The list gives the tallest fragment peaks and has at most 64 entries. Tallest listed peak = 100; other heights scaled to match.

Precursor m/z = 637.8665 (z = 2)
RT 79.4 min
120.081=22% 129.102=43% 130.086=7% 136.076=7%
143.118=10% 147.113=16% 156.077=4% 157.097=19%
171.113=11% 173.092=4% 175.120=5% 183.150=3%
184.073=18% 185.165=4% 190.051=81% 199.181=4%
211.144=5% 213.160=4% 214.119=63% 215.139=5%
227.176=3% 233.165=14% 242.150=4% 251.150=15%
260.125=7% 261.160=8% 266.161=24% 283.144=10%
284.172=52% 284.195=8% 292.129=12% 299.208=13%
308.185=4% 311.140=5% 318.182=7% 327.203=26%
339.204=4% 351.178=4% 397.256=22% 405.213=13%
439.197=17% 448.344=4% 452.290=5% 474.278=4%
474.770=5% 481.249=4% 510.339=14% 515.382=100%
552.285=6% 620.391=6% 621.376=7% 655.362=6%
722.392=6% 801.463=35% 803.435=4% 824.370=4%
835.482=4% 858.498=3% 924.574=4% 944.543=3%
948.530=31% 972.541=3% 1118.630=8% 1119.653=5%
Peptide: (+43.01)-LGLFYQLLHK
Conf.: almost certain
Alternatives: -
Matched intensity: 63% | Measured neutral mass: 1273.718 Da | Order not shown by the fragments: Y5-Q6
Annotated peaks: 214.119 is b2; 284.172 is y2; 129.102 is a1; 801.463 is y6; 948.530 is y7; 327.203 is b3; 266.161 is y2-H2O; 120.081 is immonium F; 397.256 is y3; 157.097 is b1; 439.197 is internal FYQ; 147.113 is y1; 251.150 is internal LH; 510.339 is y4; 233.165 is internal LF-CO; 299.208 is a3; 405.213 is internal YQL; 292.129 is internal YQ; 171.113 is internal GL; 143.118 is internal GL-CO; 283.144 is internal FY-CO; 261.160 is internal LF; 1118.630 is y9; 318.182 is internal GLF; 130.086 is y1-NH3; 136.076 is immonium Y; 621.376 is y5-NH3; 552.285 is internal LFYQ; 311.140 is internal FY; 474.770 is y7++; 199.181 is internal LL-CO; 242.150 is internal QL; 227.176 is internal LL

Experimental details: This sample is of Homo sapiens origin. Conditions of this sample: clinical group: histologically normal; time: adult; material: monocytes; extract: basic reversed-phase peptide fractionation; method: basic reversed-phase fractionation, LTQ Orbitrap Elite; fraction: 07. enzyme=trypsin. Fragmented by HCD.